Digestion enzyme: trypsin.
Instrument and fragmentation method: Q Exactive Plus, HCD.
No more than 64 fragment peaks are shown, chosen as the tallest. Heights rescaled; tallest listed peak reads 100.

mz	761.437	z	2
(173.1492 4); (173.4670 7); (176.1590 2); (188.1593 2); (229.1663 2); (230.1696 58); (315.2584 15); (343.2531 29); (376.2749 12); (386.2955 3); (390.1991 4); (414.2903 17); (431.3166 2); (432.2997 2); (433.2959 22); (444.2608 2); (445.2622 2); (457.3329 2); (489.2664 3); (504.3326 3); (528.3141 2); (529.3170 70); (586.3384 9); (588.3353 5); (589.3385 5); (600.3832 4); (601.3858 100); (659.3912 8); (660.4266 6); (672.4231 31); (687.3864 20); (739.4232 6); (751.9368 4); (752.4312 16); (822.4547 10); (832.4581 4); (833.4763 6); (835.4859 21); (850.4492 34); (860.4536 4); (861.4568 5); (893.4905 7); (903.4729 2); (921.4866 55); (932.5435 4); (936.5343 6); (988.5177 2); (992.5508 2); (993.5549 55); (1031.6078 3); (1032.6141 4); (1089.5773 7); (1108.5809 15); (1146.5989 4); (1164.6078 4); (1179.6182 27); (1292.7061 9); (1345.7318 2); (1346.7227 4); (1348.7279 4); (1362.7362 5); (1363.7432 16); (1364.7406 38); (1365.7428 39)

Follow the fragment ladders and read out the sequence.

The precursor has m/z 761.437 and charge 2+, which gives a neutral mass of 1520.859 Da.

y-ion ladder, read starting at the C-terminus, from H2O plus a proton (19.018):
y1 376.2749: +357.2571 = K(+229.16)
y2 433.2959: +57.0210 = G
y3 504.3326: +71.0367 = A
y4 601.3858: +97.0532 = P
y5 672.4231: +71.0373 = A
y6 835.4859: +163.0628 = Y
y7 936.5343: +101.0484 = T
y8 993.5549: +57.0206 = G
y9 1108.5809: +115.0260 = D
y10 1179.6182: +71.0373 = A
Gap between the last y ion and the whole peptide (MH+): 342.25 = L/I with the terminal +229.16

b ladder, starting at 1.007 for a proton, read from the N-terminus:
b1 343.2531: +342.2458 = L/I with the terminal +229.16
b2 414.2903: +71.0372 = A
b3 529.3170: +115.0267 = D
b4 586.3384: +57.0214 = G
b5 687.3864: +101.0480 = T
b6 850.4492: +163.0628 = Y
b7 921.4866: +71.0374 = A
b9 1089.5773: +168.0907 = a gap that could be A + P
b10 1146.5989: +57.0216 = G
Delta mass, final b ion to full peptide (MH+ minus water): 357.26 = K(+229.16)

The peptide in the match is (tmt)-LADGTYAPAGK(tmt), at 1520.860 Da by calculation. Note that the steps do not separate L from I.

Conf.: confident, 99%
Matched peaks: intact tag (230.1696); a1 (315.2584); b1 (343.2531); y1 (376.2749); a2 (386.2955); b2 (414.2903); y2 (433.2959); y3 (504.3326); b3 (529.3170); b4 (586.3384); y4 (601.3858); a5 (659.3912); y5 (672.4231); b5 (687.3864); p-H2O(2+) (752.4312); a6 (822.4547); y6 (835.4859); b6 (850.4492); a7 (893.4905); b7-H2O (903.4729); b7 (921.4866); y7 (936.5343); y8 (993.5549); b9 (1089.5773); y9 (1108.5809); b10 (1146.5989); y10 (1179.6182)